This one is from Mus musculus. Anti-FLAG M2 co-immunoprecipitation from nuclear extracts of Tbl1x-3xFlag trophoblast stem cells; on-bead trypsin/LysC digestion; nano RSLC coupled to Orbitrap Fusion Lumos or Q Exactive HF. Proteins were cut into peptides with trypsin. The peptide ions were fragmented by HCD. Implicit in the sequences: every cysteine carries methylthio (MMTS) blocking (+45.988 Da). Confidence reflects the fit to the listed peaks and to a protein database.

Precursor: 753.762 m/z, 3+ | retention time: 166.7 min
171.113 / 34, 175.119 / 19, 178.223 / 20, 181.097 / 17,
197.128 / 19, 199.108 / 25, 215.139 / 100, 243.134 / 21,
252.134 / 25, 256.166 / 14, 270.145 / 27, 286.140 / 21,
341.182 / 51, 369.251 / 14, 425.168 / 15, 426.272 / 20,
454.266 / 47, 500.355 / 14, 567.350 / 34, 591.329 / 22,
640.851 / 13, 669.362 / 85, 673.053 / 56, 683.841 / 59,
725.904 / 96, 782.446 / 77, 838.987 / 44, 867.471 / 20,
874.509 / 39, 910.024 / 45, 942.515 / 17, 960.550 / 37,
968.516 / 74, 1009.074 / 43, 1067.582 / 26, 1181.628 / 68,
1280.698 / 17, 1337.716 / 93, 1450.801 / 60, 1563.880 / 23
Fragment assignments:
mz,ion
175.119,y1 +R
500.355,y4 +VIL
867.471,y7 +DHD
968.516,y8 +T
1067.582,y9 +V
1181.628,y10 +N
1280.698,y11 +V
640.851,y11²⁺
1337.716,y12 +G
669.362,y12²⁺
1450.801,y13 +L
725.904,y13²⁺
1563.880,y14 +I
782.446,y14²⁺
838.987,y15²⁺ +L
874.509,y16²⁺ +A
910.024,y17²⁺ +A
960.550,y18²⁺ +T
1009.074,y19²⁺ +P
673.053,y19³⁺
243.134,b2 +EI
215.139,a2
171.113,int LG
181.097,int PT-H2O
199.108,int PT
252.134,int PTA-H2O
256.166,int AAL
270.145,int PTA
341.182,int PTAA
369.251,int AALI
454.266,int PTAAL
567.350,int PTAALI
Possible identities:
1. EIPTAALILGVNVTDHDVILR	firm, 99%
Modifications: none
Elemental formula: C101H171N27O31
Monoisotopic mass: 2258.2634 Da
Share of listed intensity explained: 88%
Cleavages seen: 15 of 20
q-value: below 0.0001
Precursor neutral mass: 2258.264 Da
Order taken from the database: E1-I2, D15-D17, V18-L20